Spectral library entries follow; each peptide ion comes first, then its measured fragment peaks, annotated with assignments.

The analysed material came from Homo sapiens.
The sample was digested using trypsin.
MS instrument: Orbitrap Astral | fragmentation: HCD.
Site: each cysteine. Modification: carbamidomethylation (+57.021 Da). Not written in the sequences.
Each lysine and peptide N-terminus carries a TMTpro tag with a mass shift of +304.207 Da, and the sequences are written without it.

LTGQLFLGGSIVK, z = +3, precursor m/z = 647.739
120.080 100 Imm-F
136.075 17
175.119 9
230.170 20
269.158 7
275.190 9
279.683 28
297.198 11
305.212 9 intact tag
353.218 10
359.695 11
382.206 8
388.289 20
395.260 11 y5-H2O++
400.256 8
409.258 66
411.761 8
418.306 10 b1
432.256 15
451.321 86 y1
456.605 14
462.092 7
468.797 7
481.214 7
482.791 22
498.562 9
501.281 12
504.249 16
519.349 15 b2
525.777 9
532.346 10
549.384 21
550.386 78 y2
558.354 9 b3-H2O
567.238 9
567.805 9
573.297 9
576.363 20 b3
589.311 10
598.319 9
660.438 13
672.243 10
676.428 17 a4
703.422 7 y11-NH3++
704.425 99 b4
719.873 15
741.885 8
743.457 14
751.381 15
769.452 10
773.447 7
780.474 18
801.435 11
817.508 60 b5
834.468 16
839.994 26
846.026 11
858.425 11
889.481 7
904.723 17
936.580 13 a6
964.573 23 b6
1109.594 22
1127.248 9
Probability: 99%

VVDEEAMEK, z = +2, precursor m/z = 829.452
112.087 11
155.080 11
211.112 14
230.169 36
233.180 21
238.117 20
269.123 9
287.135 16
304.227 9
305.212 15 intact tag
324.158 15
330.179 18
338.147 18
376.288 24 a1
403.285 10
404.281 38 b1
440.198 11
445.170 19
451.318 59 y1
453.246 11
503.355 12 b2
520.756 9 y6++
546.295 22
551.844 23
558.296 14
570.302 16
577.277 11
579.801 14
580.793 9
584.277 19
601.305 21
618.381 36 b3
640.309 9
652.333 14
654.353 10
664.372 12
676.814 10
689.372 16
719.423 11 a4
728.372 10
729.376 37
739.349 11
747.424 19 b4
757.429 100
782.439 10 y4
784.399 17
785.392 19
796.488 23
811.407 11
820.446 16 precursor-H2O++
820.974 18
895.999 10
908.377 11
921.014 14
947.502 15 b6
1007.560 10
1011.493 9
1013.476 10
1028.387 10
1040.518 9 y6
1155.566 16 y7
1225.589 13
1354.690 10
1454.762 9
Probability: 99%